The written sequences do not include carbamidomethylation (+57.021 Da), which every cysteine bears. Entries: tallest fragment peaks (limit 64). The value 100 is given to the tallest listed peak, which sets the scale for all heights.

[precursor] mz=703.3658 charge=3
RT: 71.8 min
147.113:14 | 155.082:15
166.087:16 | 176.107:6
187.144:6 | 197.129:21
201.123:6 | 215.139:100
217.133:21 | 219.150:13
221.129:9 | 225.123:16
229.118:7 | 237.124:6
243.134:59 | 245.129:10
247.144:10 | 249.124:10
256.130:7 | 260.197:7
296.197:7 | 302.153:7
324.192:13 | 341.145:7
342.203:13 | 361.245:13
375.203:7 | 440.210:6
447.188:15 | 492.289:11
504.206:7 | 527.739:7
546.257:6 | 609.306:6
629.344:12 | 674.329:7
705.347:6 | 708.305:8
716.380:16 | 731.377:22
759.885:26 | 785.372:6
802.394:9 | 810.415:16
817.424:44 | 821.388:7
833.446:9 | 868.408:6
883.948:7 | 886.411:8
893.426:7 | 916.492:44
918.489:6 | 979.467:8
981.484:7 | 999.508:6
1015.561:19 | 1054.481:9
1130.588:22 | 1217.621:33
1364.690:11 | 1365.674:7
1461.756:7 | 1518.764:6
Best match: ELVFTGPFSDVVTSHMTLK [99%]
Precursor error: +4.5 ppm | Matched intensity: 75% | Backbone bonds with an ion: 17 of 18 | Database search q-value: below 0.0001 | Stretches of unproven order: E1-L2
Peak assignments:
ion	m/z
a2	215.139
b2	243.134
y7	817.424
y8	916.492
y11	1217.621
y14²⁺	759.885
y13²⁺	731.377
y10	1130.588
PF-CO internal	217.133
y9	1015.561
y15²⁺	810.415
b2-H2O	225.123
y6	716.380
PFSD internal	447.188
GP internal	155.082
y1	147.113
VF-CO internal	219.150
b3-H2O	324.192
b3	342.203
y3	361.245
y5	629.344
y12	1364.690
y4	492.289
FT internal	249.124
PF internal	245.129
VF internal	247.144
FT-CO internal	221.129
y12-NH3²⁺	674.329
b18²⁺	981.484
y16²⁺	883.948
y2	260.197
TGP internal	256.130
PFSDV internal	546.257
y14	1518.764
VT internal	201.123

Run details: Digestion enzyme: trypsin. Fragmentation by HCD.